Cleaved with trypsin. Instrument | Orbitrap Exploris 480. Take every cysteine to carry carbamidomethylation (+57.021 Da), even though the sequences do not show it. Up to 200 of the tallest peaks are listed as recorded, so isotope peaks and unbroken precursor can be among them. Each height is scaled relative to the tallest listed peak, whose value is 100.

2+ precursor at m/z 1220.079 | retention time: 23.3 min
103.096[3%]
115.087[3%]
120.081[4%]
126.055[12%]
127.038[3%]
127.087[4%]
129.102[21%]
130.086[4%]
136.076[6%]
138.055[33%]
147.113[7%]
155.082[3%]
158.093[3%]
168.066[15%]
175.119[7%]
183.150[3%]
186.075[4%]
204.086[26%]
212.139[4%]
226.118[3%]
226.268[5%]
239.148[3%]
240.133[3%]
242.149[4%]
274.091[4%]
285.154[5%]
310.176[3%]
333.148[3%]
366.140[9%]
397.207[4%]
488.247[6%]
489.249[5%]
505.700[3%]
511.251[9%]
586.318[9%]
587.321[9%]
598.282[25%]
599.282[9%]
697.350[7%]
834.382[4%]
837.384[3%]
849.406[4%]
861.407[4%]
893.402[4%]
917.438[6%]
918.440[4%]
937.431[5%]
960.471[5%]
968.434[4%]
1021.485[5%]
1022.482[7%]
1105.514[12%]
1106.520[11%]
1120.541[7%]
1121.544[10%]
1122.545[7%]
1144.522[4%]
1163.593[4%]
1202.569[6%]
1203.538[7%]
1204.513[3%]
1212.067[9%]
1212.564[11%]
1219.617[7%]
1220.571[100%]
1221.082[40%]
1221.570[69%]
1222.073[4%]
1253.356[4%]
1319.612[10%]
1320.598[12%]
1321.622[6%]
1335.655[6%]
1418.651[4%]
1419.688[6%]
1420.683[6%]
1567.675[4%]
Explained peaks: 147.113: y1 | 310.176: y2 | 397.207: y3 | 511.251: y4 | 598.282: y5 | 697.350: y6 | 917.438: y8 | 1105.514: y10 | 1319.612: y12 | 586.318: b5 | 1021.485: b8 | 1120.541: b9 | 129.102: y1-H2O | 130.086: y1-NH3 | 212.139: b2-H2O | 120.081: F immonium | 136.076: Y immonium | 599.282: y5 isotope | 918.440: y8 isotope | 1106.520: y10 isotope
Top hit: KTIQDCFQVVDSTGYVSNSYK, probability 0.99
Elemental formula: C106H163N27O37S; Calculated mass: 2438.1424 Da; Explained intensity: 23%; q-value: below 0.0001; Neutral mass: 2438.143 Da